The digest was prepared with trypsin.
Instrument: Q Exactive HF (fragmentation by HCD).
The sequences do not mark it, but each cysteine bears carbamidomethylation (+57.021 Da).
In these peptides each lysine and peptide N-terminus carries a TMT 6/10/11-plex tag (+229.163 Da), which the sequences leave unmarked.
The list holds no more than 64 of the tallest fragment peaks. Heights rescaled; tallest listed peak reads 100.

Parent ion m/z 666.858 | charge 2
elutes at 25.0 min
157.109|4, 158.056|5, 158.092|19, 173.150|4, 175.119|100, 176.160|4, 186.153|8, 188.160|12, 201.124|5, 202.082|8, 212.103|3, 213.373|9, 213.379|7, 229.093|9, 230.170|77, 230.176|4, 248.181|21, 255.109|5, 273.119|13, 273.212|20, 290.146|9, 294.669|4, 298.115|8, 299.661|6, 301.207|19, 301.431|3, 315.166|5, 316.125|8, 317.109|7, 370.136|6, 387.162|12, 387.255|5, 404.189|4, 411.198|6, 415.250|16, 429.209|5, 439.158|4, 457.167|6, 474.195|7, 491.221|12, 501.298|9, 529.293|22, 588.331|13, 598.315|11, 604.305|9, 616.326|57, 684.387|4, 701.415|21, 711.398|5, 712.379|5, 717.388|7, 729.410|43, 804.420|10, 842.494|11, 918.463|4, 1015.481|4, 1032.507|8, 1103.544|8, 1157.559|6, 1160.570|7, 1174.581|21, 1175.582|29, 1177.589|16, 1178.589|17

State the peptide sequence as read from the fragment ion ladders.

Precursor m/z 666.858, charge 2+, neutral mass 1331.701 Da.

y series, C-terminal end first, starting from the mass of water plus a proton (19.018):
y1 175.119: +156.101 = R
y2 290.146: +115.027 = D
y3 404.189: +114.043 = N
y4 491.221: +87.032 = S
y5 604.305: +113.084 = L/I
y6 717.388: +113.083 = L/I
y7 804.420: +87.032 = S
y8 918.463: +114.043 = N
y9 1032.507: +114.044 = N
Gap from the last y ion to MH+: 300.20 = A with the terminal +229.16

b-ion ladder, read starting at the N-terminus, from a single proton (1.007):
b1 301.207: +300.200 = A with the terminal +229.16
b2 415.250: +114.043 = N
b3 529.293: +114.043 = N
b4 616.326: +87.033 = S
b5 729.410: +113.084 = L/I
b6 842.494: +113.084 = L/I

Match: ANNSLISNDR, calculated mass 1331.700 Da. The masses do not tell L from I, so that choice is not read from the ladders.

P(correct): 99%
Marked peaks: 175.119 is y1 | 230.170 is tag ion | 616.326 is b4 | 729.410 is b5 | 529.293 is b3 | 701.415 is a5 | 273.212 is a1 | 301.207 is b1 | 158.092 is y1-NH3 | 415.250 is b2 | 588.331 is a4 | 273.119 is y2-NH3 | 491.221 is y4 | 387.162 is y3-NH3 | 842.494 is b6 | 598.315 is b4-H2O | 804.420 is y7 | 290.146 is y2 | 604.305 is y5 | 501.298 is a3 | 229.093 is NN internal | 316.125 is NNS internal | 298.115 is NNS-H2O internal | 1032.507 is y9 | 202.082 is NS internal | 474.195 is y4-NH3 | 317.109 is SND internal | 717.388 is y6 | 711.398 is b5-H2O | 429.209 is NNSL internal | 387.255 is a2 | 712.379 is b5-NH3 | 201.124 is SL internal | 315.166 is NSL internal | 404.189 is y3 | 918.463 is y8 | 1015.481 is y9-NH3 | 157.109 is y1-H2O